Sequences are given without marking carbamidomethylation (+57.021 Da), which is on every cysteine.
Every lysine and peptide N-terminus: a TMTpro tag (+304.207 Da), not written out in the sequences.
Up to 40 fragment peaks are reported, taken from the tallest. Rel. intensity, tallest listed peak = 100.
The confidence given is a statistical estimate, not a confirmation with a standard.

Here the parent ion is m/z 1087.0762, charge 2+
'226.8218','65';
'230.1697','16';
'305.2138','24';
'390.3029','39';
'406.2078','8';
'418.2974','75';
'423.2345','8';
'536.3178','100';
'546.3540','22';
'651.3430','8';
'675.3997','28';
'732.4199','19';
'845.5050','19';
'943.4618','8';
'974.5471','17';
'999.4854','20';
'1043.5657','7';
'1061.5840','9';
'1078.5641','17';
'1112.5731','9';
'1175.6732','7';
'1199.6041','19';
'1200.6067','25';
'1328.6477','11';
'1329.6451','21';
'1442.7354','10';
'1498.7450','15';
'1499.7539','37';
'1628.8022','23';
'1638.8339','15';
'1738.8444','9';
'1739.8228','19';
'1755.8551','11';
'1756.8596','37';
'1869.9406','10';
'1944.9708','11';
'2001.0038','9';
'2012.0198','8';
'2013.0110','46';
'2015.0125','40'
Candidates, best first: {"IQEGIESLGGYADIFTR": 0.99}
Modified residues: only the fixed ones
Chemical formula: C91[13C]7H154N22[15N]2O31
Backbone bonds with an ion: 11 of 16
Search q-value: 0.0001
Protein match: Propionyl-CoA carboxylase beta chain (pccB, Q6MGR4)
Protein positions: 141-157
Taxon: Bdellovibrio bacteriovorus
Neutral mass: 2172.138 Da
Order not shown by the fragments: G9-A12, F15-R17
Ions assigned:
'226.8218','65' = n/a;
'230.1697','16' = n/a;
'305.2138','24' = whole tag;
'390.3029','39' = a(1);
'406.2078','8' = y(3)-NH3;
'418.2974','75' = b(1);
'423.2345','8' = y(3);
'536.3178','100' = y(4);
'546.3540','22' = b(2);
'651.3430','8' = y(5);
'675.3997','28' = b(3);
'732.4199','19' = b(4);
'845.5050','19' = b(5);
'943.4618','8' = n/a;
'974.5471','17' = b(6);
'999.4854','20' = y(9);
'1043.5657','7' = b(7)-H2O;
'1061.5840','9' = b(7);
'1078.5641','17' = precursor-NH3 2+;
'1112.5731','9' = y(10);
'1175.6732','7' = n/a;
'1199.6041','19' = y(11);
'1200.6067','25' = y(11) M+1;
'1328.6477','11' = y(12);
'1329.6451','21' = n/a;
'1442.7354','10' = n/a;
'1498.7450','15' = y(14);
'1499.7539','37' = n/a;
'1628.8022','23' = n/a;
'1638.8339','15' = n/a;
'1738.8444','9' = n/a;
'1739.8228','19' = n/a;
'1755.8551','11' = y(16);
'1756.8596','37' = n/a;
'1869.9406','10' = n/a;
'1944.9708','11' = n/a;
'2001.0038','9' = n/a;
'2012.0198','8' = n/a;
'2013.0110','46' = n/a;
'2015.0125','40' = n/a

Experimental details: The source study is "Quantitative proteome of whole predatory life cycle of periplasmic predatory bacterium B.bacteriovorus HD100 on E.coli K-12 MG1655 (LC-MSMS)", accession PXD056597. Sampled organism(s): Bdellovibrio bacteriovorus HD100. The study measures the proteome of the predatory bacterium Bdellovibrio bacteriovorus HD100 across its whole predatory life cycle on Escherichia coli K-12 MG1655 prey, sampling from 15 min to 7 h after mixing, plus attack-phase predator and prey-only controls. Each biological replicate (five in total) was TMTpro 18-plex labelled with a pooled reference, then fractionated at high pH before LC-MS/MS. The sample: strain: HD100 and K-12 MG1655; material: cell pellet; genotype: wild type; medium: Ca/HEPES buffer. The protease here was trypsin. Spectra from Orbitrap Fusion Lumos.